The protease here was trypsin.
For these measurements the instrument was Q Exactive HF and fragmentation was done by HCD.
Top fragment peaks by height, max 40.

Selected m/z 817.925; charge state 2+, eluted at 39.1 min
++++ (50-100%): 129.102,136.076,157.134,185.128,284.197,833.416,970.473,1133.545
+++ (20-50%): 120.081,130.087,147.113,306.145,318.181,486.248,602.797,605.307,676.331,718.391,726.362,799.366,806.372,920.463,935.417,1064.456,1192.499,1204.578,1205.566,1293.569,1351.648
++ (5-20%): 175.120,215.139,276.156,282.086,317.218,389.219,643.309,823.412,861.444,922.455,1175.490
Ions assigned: y1 at 147.11, y3 at 317.22, y6 at 605.31, y7 at 718.39, y8 at 833.42, y9 at 970.47, y10 at 1133.55, y11 at 1204.58, y11^2+ at 602.80, y12 at 1351.65, y12^2+ at 676.33, b2 at 185.13, b3 at 284.20, y1-H2O at 129.10, y1-NH3 at 130.09, a2 at 157.13, int(VFA) at 318.18, Imm-F at 120.08, Imm-Y at 136.08
Peptide call: AIVFAYHDIGC(cam)AGLK
Chance of being right: 99%
Mods: carbamidomethylation on C11; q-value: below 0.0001